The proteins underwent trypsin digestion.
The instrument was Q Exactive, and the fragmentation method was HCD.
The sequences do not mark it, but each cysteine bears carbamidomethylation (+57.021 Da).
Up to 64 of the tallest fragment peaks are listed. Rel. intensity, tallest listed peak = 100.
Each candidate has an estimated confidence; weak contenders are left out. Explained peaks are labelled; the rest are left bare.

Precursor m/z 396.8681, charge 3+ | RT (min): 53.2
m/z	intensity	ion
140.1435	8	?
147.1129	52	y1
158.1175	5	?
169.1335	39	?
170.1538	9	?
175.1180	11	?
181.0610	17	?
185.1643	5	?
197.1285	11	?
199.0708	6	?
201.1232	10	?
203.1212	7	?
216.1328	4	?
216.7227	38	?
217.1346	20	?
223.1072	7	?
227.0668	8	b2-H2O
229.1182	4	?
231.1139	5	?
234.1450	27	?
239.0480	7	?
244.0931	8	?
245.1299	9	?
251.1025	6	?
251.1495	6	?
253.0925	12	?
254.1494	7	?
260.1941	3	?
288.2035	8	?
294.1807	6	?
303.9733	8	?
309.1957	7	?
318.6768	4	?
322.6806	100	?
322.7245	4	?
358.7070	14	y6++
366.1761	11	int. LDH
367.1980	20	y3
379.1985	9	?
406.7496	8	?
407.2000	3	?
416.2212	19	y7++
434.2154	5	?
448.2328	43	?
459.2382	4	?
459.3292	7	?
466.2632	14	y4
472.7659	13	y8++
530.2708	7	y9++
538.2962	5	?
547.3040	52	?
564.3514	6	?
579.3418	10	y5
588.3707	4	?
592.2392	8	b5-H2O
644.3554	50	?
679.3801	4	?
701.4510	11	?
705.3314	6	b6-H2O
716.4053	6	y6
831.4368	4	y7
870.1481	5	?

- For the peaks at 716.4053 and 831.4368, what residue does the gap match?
  Gap: 115.0315 | Match: aspartate (D) | Residue mass: 115.0269

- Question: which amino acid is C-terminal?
  The residue is lysine (K).

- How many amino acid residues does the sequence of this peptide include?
  10 residues in total.

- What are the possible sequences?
  EDLDHLVGYK
How sure: firm, 99%
Next best: none in contention